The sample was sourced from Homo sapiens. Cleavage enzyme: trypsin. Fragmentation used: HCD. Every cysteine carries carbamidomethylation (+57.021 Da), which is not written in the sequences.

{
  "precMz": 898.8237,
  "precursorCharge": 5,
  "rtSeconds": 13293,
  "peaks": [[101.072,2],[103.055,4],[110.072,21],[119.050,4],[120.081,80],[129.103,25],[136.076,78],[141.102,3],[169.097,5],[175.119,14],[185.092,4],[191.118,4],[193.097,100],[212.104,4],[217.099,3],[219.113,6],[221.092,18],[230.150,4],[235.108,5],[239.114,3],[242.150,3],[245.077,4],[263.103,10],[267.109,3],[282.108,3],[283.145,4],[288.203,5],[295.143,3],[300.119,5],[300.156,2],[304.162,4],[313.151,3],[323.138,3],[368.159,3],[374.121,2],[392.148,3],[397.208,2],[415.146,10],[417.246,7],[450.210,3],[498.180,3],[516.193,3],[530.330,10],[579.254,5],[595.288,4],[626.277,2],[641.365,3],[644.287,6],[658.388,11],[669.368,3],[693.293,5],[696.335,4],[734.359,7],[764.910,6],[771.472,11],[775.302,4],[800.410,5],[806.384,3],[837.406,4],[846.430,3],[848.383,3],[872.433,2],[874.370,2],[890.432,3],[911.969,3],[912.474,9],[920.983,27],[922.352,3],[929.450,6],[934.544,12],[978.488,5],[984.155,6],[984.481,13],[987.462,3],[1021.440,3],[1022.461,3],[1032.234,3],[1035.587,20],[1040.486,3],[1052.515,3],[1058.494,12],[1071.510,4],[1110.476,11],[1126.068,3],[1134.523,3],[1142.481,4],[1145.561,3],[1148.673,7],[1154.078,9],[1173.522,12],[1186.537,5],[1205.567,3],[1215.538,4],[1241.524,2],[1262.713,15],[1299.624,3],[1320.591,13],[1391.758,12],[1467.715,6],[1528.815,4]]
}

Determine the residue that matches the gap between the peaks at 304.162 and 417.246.
Difference 113.084, in line with leucine or isoleucine (L/I) (residue mass 113.084).

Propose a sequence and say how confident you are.
GYFDEEMNRVLADPSDDTKGFFDPNTHENLTYLQLLER
Chance of being right: 99%

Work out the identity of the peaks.
Imm-Q 101.072
Imm-H 110.072
Imm-F 120.081
Imm-Y 136.076
y1 175.119
int. PS 185.092
a2 193.097
int. PN 212.104
b2 221.092
int. TK 230.150
int. FD-CO 235.108
int. TH 239.114
int. LQ 242.150
int. DE 245.077
int. FD 263.103
int. HE 267.109
int. DPS-H2O 282.108
int. FF 295.143
int. DPS 300.119
int. LAD 300.156
y2 304.162
int. PNT 313.151
b3 368.159
int. DEE 374.121
int. FDE 392.148
int. LADP 397.208
int. DPSD 415.146
y3 417.246
int. PNTH 450.210
int. PSDDT 516.193
y4 530.330
int. PNTHE 579.254
y5-NH3 641.365
int. PSDDTK 644.287
y5 658.388
int. PNTHEN 693.293
y12(2+) 764.910
y6 771.472
y15-H2O(2+) 911.969
y15-NH3(2+) 912.474
y15(2+) 920.983
y7 934.544
y16(2+) 978.488
y25(3+) 984.155
y25(3+) isotope 984.481
y8 1035.587
y19-NH3(2+) 1145.561
y9 1148.673
y19(2+) 1154.078
b10 1241.524
y10 1262.713
y11 1391.758
y12 1528.815

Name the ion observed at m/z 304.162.
Ion y2 is the peak at m/z 304.162: the last 2 residues (ER), charge 1+.